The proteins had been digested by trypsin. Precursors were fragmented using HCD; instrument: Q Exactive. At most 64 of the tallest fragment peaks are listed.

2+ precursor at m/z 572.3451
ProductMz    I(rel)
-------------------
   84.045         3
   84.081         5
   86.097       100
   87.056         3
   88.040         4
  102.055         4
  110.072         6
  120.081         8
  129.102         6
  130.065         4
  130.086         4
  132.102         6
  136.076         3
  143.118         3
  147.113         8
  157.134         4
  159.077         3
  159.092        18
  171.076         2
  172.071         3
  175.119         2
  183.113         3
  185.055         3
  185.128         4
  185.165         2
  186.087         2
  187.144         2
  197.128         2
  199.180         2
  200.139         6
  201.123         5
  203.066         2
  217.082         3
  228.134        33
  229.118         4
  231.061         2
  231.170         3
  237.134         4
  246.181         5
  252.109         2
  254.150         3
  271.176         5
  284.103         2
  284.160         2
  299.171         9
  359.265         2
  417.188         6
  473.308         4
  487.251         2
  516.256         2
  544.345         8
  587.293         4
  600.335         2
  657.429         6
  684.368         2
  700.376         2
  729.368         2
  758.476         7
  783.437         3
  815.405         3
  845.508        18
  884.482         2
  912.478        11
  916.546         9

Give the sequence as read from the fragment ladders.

Taking the precursor at m/z 572.3451 with its charge of 2+, we get a neutral mass of 1142.676 Da.

y ladder as read from the C-terminus, with water plus a proton (19.018) as the base:
y1 147.113: +128.095 = K
y2 246.181: +99.068 = V
y3 359.265: +113.084 = L/I
y4 473.308: +114.043 = N
y5 544.345: +71.037 = A
y6 657.429: +113.084 = L/I
y7 758.476: +101.047 = T
y8 845.508: +87.032 = S
y9 916.546: +71.038 = A
End of the y ladder to MH+: 227.14 = a gap that may be A + R, or L/I + N, or Q + V (this step gives no order)

The b ions, taken from the N-terminus, build up from a proton (1.007):
b(n) 228.134: +227.127 = a gap that may be A + R, or L/I + N, or Q + V (this step gives no order)
b(n) 299.171: +71.037 = A
b(n) 487.251: +188.080 = a gap that may be G + M, or S + T (this step gives no order)
b(n) 600.335: +113.084 = L/I

Result: [gap 227.127]ASTLANLVK, incomplete where a mass is shown. Each L may be isoleucine.

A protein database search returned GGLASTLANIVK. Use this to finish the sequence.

- GGL: calculated 227.127, observed 227.127
Calculated mass 1142.666 Da; observed 1142.676 Da.

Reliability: almost certain
Identified fragments: 147.113 is y1, 246.181 is y2, 359.265 is y3, 473.308 is y4, 544.345 is y5, 657.429 is y6, 758.476 is y7, 845.508 is y8, 916.546 is y9, 228.134 is b3, 299.171 is b4, 487.251 is b6, 600.335 is b7, 129.102 is y1-H2O, 130.086 is y1-NH3, 87.056 is a2, 200.139 is a3, 271.176 is a4, 157.134 is internal LA-CO, 159.077 is internal AS, 185.128 is internal LA, 186.087 is internal AN, 84.081 is Imm-K-NH3, 86.097 is Imm-L/I